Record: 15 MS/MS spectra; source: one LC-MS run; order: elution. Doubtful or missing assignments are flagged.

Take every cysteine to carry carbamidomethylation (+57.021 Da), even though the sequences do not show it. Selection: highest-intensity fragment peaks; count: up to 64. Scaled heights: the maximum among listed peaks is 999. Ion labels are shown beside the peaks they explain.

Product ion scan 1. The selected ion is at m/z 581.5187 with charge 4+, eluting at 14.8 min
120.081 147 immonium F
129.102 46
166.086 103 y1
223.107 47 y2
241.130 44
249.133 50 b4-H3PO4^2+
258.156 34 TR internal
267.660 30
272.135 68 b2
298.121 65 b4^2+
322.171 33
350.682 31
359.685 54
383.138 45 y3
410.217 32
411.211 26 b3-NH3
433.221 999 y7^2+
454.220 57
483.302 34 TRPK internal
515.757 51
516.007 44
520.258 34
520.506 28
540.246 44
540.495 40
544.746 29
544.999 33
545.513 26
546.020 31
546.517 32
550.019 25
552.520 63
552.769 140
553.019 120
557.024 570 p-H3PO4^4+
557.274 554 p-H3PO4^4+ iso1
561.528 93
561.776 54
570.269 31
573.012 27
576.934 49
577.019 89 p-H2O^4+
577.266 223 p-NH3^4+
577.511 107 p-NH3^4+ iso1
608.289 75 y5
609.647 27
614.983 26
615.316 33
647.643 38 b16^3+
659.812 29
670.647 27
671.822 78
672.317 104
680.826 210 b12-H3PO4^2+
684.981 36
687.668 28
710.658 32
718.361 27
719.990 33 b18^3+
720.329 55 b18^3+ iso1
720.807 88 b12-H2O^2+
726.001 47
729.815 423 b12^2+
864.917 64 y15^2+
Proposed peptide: RDRS[Phospho]PHRSSPSDTRPKCGF
Match confidence: moderate, 65%
Lower-ranked matches: RDRSPHRSS[Phospho]PSDTRPKCGF, very weak, 15%; RDRSPHRS[Phospho]SPSDTRPKCGF, very weak, 5%
Observed mass: 2322.046 Da

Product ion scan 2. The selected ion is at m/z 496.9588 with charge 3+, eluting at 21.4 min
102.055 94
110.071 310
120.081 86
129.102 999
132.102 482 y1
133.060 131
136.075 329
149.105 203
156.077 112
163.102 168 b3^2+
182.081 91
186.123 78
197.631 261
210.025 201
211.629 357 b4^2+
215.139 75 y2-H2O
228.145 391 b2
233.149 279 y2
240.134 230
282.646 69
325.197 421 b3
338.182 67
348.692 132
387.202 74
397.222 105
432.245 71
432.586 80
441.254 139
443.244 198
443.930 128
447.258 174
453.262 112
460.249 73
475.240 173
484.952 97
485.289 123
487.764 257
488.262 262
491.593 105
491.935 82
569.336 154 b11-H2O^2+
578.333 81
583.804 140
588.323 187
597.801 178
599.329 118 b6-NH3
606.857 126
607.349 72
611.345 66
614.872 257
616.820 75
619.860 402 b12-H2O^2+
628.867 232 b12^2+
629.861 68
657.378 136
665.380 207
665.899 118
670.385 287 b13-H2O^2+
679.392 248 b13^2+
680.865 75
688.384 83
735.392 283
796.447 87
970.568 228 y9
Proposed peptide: RAPPPPKRAPSTTL
Match confidence: very strong, 99%
Modified residues: none
Calculated mass: 1487.8572 Da
Mass error: -1.8 ppm
Observed mass: 1487.855 Da

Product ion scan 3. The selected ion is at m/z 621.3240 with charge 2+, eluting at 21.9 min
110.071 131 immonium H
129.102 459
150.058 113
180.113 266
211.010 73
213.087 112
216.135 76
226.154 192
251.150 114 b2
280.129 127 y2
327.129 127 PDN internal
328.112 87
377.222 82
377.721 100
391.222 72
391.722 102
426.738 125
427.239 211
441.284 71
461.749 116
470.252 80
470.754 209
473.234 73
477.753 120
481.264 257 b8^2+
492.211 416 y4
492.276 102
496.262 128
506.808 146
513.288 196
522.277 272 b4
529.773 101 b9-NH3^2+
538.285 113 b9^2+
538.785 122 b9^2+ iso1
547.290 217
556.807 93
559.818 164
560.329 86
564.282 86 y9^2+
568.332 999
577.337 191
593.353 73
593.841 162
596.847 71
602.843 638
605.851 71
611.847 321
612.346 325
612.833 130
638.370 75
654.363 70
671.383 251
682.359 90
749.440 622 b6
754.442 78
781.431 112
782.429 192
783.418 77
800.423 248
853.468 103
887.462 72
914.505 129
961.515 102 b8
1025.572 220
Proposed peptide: IHRDVKPDNF picked at isotope +1
Match confidence: very strong, 99%
Modified residues: none
Calculated mass: 1239.6360 Da
Observed mass: 1240.633 Da (M+1 peak)

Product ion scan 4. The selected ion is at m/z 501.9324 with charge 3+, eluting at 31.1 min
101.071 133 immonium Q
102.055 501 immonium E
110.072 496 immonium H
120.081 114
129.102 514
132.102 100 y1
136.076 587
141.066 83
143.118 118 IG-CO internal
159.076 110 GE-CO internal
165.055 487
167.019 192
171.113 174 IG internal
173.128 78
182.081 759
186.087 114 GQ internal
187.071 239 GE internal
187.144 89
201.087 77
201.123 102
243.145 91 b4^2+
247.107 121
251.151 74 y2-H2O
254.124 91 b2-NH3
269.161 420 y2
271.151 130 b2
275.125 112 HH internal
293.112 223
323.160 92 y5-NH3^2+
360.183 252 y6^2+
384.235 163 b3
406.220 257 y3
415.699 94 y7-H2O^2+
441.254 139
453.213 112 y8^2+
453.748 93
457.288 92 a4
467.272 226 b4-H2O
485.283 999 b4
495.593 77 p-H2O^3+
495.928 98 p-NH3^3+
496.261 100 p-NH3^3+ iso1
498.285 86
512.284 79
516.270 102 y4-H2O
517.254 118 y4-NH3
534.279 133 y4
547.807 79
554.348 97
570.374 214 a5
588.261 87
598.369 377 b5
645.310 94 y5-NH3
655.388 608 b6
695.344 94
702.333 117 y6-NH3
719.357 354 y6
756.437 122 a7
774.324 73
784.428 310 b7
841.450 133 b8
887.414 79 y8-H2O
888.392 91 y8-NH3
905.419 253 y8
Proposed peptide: NRLTIGEGQQHHL picked at isotope +1
Match confidence: very strong, 99%
Modified residues: none
Calculated mass: 1501.7750 Da
Observed mass: 1502.775 Da (M+1 peak)

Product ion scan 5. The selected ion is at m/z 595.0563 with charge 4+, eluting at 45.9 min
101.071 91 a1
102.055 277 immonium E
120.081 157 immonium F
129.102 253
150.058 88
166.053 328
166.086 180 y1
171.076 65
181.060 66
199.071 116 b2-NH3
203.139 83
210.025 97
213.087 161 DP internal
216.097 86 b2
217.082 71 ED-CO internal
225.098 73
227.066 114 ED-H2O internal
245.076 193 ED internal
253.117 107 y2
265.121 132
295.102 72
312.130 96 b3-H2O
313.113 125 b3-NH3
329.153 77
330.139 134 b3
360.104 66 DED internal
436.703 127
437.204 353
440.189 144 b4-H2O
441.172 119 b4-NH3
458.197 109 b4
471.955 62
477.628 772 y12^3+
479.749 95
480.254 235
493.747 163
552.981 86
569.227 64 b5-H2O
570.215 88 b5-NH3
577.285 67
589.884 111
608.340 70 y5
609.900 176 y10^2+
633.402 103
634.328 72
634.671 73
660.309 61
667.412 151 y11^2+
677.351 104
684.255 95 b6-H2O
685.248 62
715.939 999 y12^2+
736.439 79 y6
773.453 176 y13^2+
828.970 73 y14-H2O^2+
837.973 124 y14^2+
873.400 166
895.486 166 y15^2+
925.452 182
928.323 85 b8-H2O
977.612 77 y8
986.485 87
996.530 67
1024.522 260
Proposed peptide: QSNQEDEDPDIKKIKKVQSF picked at isotope +1
Match confidence: very strong, 99%
Modified residues: none
Calculated mass: 2375.1969 Da
Observed mass: 2376.196 Da (M+1 peak)

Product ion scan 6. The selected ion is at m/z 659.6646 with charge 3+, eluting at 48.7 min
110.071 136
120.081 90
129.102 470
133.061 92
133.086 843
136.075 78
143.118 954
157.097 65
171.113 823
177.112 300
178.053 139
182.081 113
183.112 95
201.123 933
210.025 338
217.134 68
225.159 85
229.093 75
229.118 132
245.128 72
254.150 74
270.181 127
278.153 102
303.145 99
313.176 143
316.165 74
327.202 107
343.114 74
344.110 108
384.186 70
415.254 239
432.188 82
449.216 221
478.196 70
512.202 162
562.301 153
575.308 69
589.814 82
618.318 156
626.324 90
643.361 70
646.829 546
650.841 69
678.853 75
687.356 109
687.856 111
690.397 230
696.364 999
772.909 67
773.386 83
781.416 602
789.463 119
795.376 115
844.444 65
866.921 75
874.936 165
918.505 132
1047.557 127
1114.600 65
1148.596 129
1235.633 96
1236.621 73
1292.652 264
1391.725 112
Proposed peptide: not identified
Observed mass: 1975.972 Da

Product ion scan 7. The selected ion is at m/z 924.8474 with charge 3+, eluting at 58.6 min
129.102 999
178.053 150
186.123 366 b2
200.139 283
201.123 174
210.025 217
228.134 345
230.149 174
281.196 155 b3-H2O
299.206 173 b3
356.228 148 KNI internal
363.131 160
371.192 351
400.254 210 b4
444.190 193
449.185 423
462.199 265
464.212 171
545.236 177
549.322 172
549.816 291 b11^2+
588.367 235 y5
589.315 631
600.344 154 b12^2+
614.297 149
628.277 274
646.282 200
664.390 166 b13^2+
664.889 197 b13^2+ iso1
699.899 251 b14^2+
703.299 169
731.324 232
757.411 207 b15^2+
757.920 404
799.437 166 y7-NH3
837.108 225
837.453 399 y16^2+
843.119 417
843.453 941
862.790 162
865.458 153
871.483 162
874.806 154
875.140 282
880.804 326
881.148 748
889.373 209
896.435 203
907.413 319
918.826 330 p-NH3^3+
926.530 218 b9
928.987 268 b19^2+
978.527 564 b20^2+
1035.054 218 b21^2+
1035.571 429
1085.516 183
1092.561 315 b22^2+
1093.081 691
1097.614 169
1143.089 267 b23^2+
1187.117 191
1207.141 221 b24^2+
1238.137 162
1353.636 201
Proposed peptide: GKITGKNQVTATKADGGTQVIDTKNIL picked at isotope +1
Match confidence: very strong, 99%
Modified residues: none
Calculated mass: 2770.5189 Da
Observed mass: 2771.520 Da (M+1 peak)

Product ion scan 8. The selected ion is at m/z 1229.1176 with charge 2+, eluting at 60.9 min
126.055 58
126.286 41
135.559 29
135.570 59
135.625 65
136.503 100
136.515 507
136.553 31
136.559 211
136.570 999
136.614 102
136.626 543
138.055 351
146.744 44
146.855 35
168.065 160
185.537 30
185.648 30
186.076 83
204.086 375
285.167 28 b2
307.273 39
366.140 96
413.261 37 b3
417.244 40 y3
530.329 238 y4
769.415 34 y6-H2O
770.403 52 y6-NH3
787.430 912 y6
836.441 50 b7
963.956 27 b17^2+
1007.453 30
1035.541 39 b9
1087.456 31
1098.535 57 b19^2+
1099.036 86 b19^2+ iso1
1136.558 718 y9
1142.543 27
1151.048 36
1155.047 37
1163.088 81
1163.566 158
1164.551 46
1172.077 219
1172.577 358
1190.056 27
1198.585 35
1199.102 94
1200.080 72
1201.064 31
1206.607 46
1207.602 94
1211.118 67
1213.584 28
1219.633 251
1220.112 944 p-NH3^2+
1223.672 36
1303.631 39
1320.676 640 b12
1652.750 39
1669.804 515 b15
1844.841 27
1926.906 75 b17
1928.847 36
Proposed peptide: RQKQASHAQLGDAYDQEIREL picked at isotope +1
Match confidence: very strong, 99%
Modified residues: none
Calculated mass: 2455.2204 Da
Observed mass: 2456.221 Da (M+1 peak)

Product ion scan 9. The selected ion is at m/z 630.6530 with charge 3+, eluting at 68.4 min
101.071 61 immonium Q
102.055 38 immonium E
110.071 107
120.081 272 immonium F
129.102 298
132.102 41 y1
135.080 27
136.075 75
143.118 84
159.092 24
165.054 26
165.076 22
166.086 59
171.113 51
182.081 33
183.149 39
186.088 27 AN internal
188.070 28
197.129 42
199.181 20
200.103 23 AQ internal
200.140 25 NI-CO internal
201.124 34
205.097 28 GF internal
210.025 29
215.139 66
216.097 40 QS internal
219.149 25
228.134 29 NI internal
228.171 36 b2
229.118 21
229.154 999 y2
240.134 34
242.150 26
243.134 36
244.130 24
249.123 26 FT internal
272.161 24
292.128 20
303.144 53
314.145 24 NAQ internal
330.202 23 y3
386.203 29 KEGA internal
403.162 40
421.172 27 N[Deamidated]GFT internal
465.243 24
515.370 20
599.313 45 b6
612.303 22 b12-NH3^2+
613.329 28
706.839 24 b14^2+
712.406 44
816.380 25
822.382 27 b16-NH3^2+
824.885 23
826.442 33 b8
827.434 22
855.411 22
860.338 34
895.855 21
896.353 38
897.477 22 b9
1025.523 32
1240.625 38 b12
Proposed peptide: VKEGANINAQSQN[Deamidated]GFTPL picked at isotope +1
Match confidence: strong, 90%
Modified residues: deamidation on N13
Calculated mass: 1887.9327 Da
Observed mass: 1888.937 Da (M+1 peak)

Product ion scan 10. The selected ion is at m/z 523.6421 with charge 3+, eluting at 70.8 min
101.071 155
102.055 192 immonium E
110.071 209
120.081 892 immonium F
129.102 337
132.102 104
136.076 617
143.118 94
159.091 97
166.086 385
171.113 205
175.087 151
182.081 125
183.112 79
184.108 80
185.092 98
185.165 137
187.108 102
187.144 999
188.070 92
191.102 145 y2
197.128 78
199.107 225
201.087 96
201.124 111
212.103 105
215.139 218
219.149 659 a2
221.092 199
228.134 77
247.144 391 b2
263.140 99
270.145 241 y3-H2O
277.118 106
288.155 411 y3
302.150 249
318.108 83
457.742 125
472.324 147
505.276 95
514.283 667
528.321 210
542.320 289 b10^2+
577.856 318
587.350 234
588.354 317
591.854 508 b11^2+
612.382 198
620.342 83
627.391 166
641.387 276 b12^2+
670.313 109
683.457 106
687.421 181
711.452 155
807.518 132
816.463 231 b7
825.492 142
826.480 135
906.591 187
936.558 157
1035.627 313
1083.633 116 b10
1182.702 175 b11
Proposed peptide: VFEGKVRGPIVVPTA
Match confidence: strong, 90%
Modified residues: none
Calculated mass: 1567.9086 Da
Mass error: -2.6 ppm
Observed mass: 1567.904 Da

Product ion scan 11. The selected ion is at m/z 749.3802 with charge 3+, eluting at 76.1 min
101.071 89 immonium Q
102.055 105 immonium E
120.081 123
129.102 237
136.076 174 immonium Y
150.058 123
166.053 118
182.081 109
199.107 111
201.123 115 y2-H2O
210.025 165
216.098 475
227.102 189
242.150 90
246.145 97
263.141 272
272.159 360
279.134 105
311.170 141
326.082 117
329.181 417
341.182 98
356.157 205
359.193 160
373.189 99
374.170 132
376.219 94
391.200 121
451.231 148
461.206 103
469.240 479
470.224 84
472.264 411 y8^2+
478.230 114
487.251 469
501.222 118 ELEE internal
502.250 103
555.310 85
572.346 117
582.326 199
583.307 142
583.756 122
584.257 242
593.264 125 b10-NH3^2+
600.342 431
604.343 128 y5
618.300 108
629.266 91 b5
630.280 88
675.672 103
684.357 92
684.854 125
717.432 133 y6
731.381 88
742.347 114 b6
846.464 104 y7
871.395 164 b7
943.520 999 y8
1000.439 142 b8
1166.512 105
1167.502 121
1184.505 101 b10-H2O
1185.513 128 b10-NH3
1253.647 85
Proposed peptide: AYQHELEETTVPEIQRTSL picked at isotope +2
Match confidence: strong, 90%
Modified residues: none
Calculated mass: 2243.1070 Da
Observed mass: 2245.119 Da (M+2 peak)

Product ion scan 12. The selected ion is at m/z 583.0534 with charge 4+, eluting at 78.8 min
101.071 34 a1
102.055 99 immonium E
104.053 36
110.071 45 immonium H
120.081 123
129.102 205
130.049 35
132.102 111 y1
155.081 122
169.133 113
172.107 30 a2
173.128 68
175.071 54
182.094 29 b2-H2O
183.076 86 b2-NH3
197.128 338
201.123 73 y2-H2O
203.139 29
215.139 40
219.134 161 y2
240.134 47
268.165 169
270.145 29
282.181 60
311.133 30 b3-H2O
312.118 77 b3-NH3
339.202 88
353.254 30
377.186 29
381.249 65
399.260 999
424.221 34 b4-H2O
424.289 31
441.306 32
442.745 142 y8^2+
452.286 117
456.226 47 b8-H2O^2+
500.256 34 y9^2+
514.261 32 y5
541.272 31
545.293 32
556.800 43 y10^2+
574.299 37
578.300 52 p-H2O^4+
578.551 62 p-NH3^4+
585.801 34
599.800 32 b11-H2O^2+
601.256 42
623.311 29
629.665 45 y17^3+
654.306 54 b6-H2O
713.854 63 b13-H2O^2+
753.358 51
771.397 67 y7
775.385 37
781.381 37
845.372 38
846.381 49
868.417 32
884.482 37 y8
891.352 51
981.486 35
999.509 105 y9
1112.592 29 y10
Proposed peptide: QAELTEKESSLIDLKEHASSL picked at isotope +1
Match confidence: strong, 90%
Modified residues: none
Calculated mass: 2327.1856 Da
Observed mass: 2328.184 Da (M+1 peak)

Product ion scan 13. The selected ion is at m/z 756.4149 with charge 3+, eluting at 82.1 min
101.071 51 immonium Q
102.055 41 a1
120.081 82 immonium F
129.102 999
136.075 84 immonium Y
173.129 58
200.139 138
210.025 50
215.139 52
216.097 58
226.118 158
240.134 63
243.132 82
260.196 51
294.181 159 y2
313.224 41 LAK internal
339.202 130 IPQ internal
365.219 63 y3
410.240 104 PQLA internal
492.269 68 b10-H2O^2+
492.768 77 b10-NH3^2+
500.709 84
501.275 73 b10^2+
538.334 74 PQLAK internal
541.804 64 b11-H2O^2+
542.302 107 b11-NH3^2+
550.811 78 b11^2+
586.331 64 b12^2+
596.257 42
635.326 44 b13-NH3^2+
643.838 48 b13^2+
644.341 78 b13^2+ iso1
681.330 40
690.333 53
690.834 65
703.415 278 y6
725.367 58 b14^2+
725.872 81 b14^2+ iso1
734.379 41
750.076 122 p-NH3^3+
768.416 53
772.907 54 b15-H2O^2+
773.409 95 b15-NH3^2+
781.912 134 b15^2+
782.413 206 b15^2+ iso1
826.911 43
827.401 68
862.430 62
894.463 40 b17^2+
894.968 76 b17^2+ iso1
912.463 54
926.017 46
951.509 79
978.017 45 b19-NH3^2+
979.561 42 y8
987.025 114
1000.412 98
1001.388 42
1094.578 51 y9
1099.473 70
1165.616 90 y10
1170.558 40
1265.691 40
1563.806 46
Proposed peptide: ESAKKQSGGKVADYIPQLAKF picked at isotope +2
Match confidence: strong, 90%
Modified residues: none
Calculated mass: 2264.2165 Da
Observed mass: 2266.223 Da (M+2 peak)

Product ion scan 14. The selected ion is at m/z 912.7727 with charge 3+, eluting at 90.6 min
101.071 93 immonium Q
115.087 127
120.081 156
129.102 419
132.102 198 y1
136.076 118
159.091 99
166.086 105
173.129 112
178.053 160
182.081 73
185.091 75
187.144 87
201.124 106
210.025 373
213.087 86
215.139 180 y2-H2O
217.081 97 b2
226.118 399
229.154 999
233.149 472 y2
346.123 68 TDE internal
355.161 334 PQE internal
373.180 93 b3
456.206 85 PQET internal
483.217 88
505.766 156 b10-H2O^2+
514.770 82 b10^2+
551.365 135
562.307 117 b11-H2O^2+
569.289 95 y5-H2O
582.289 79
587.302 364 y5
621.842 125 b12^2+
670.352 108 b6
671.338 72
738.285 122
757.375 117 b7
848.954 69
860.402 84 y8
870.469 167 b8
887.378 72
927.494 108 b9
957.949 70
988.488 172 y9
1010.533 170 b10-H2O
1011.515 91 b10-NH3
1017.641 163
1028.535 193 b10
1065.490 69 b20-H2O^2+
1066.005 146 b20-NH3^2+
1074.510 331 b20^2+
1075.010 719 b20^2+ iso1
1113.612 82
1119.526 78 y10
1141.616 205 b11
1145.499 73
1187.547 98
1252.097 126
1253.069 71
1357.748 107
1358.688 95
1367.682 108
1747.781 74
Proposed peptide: ESRPSLSLGTITDEEMKTGDPQETL picked at isotope +2
Match confidence: very strong, 99%
Modified residues: none
Calculated mass: 2733.3015 Da
Observed mass: 2735.296 Da (M+2 peak)

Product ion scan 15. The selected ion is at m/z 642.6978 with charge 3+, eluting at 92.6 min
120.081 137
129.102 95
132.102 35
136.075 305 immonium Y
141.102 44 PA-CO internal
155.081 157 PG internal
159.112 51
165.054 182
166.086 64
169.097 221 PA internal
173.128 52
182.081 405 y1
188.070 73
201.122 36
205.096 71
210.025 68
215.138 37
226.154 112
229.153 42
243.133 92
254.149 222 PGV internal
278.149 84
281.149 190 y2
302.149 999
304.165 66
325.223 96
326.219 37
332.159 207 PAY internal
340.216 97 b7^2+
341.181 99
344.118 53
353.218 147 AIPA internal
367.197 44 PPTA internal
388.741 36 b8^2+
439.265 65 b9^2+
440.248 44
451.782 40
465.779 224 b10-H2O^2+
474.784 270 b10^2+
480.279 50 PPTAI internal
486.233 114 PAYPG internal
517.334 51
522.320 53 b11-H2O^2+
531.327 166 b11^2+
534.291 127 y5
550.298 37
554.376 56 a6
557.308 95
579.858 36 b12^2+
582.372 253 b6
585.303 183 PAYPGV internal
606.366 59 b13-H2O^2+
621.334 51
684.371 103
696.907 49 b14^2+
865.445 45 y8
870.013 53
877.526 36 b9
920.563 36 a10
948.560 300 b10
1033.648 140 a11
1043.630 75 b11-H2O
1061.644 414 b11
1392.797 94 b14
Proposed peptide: GAVR[Dimethyl]AVPPTAIPAYPGVVY
Match confidence: moderate, 80%
Observed mass: 1925.072 Da

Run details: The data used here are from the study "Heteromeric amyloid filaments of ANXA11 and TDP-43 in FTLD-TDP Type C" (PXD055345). The sample was obtained from Homo sapiens. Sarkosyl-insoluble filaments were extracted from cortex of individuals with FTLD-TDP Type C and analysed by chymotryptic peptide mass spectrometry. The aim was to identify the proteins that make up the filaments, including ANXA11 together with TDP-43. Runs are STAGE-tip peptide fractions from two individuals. Protease: chymotrypsin. Mass spectrometer Q Exactive Plus, fragmentation HCD.